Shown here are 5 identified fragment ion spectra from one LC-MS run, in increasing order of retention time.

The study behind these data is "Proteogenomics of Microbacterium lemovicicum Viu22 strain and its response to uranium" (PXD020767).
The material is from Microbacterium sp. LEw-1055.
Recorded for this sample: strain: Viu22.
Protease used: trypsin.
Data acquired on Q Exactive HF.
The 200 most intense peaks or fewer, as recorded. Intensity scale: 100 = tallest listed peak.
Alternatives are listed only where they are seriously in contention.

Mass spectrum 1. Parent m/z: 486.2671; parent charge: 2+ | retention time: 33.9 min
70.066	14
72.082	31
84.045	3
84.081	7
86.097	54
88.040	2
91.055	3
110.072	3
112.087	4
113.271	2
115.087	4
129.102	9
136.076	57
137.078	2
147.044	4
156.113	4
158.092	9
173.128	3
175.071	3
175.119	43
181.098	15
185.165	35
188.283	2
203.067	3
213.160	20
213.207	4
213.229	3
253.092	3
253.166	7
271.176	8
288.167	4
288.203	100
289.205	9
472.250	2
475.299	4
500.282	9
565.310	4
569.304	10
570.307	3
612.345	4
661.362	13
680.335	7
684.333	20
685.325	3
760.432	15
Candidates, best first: {"DSLRPDLR": "confident, 99%"}
Chemical formula: C40H70N14O14
Explained intensity: 52%
Measured neutral mass: 970.520 Da
Residues the ladder does not order: D1-S2, L3-R4
Peak annotations: y1 +R 175.119 | y2 +L 288.203 | y4 +PD 500.282 | b2 +DS 203.067 | b4 +LR 472.250 | b5 +P 569.304 | b6 +D 684.333 | y1-NH3 158.092 | y2-NH3 271.176 | a1 88.040 | a2 175.071 | immonium P 70.066 | immonium L/I 86.097 | immonium R-NH3 112.087 | y2 isotope 289.205 | b5 isotope 570.307

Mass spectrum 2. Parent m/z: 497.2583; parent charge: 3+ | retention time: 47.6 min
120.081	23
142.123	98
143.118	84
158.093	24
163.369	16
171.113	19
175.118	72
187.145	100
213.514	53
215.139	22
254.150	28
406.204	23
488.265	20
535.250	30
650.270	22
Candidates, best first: {"ITGIADIRDESSGR": "fairly confident, 90%"}
Chemical formula: C60H104N20O24
Explained intensity: 67%
Measured neutral mass: 1488.753 Da
Residues the ladder does not order: I1-T2, G3-R8, S11-G13
Peak annotations: y1 +R 175.118 | y4 +SSG 406.204 | y5 +E 535.250 | y6 +D 650.270 | b2 +IT 215.139 | y1-NH3 158.093 | b3-H2O 254.150 | a2 187.145 | internal GI-CO 143.118 | internal GI 171.113

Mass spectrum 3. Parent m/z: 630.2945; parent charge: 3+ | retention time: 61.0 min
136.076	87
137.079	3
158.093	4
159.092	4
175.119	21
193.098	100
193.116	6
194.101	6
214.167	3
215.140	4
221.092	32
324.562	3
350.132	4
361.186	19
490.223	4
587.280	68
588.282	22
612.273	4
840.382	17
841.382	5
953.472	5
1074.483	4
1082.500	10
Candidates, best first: {"GYEIPRADGDLDPEGER": "fairly confident, 90%"}
Chemical formula: C79H121N23O31
Explained intensity: 87%
Measured neutral mass: 1887.862 Da
Residues the ladder does not order: G1-Y2, I4-D10, L11-D12, G15-E16
Peak annotations: y1 +R 175.119 | y3 +GE 361.186 | y4 +E 490.223 | y5 +P 587.280 | b2 +GY 221.092 | b3 +E 350.132 | b10 1074.483 | y1-NH3 158.093 | a2 193.098 | internal PRADGD 612.273 | immonium Y 136.076 | immonium Y isotope 137.079 | a2 isotope 194.101 | y5 isotope 588.282

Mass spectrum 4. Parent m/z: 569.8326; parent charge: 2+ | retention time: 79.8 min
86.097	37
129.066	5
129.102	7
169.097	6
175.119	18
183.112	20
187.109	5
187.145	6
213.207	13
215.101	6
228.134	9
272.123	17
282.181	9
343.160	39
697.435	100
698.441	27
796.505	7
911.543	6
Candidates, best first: {"AGVDVPALLQR": "confident, 99%"}
Chemical formula: C50H87N15O15
Explained intensity: 84%
Measured neutral mass: 1137.651 Da
Residues the ladder does not order: A1-G2, P6-Q10
Peak annotations: y1 +R 175.119 | y6 697.435 | y7 +V 796.505 | b2 +AG 129.066 | b3 +V 228.134 | b4 +D 343.160 | internal PA 169.097 | internal VD-CO 187.109 | internal VD 215.101 | internal GVD 272.123 | internal PAL 282.181 | immonium L/I 86.097 | y6 isotope 698.441

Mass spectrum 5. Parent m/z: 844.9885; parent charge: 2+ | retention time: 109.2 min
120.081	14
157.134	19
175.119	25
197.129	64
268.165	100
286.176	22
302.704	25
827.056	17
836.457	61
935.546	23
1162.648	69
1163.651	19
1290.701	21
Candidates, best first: {"LTALQGGLVSFNVLTR": "fairly confident, 90%"}
Chemical formula: C76H129N21O22
Explained intensity: 87%
Measured neutral mass: 1687.962 Da
Residues the ladder does not order: L1-A3, G6-L8, S10-T15
Peak annotations: y1 +R 175.119 | y7 836.457 | y8 +V 935.546 | y11 +GGL 1162.648 | y12 +Q 1290.701 | b3 +LTA 286.176 | b2-H2O 197.129 | b3-H2O 268.165 | immonium F 120.081 | y11 isotope 1163.651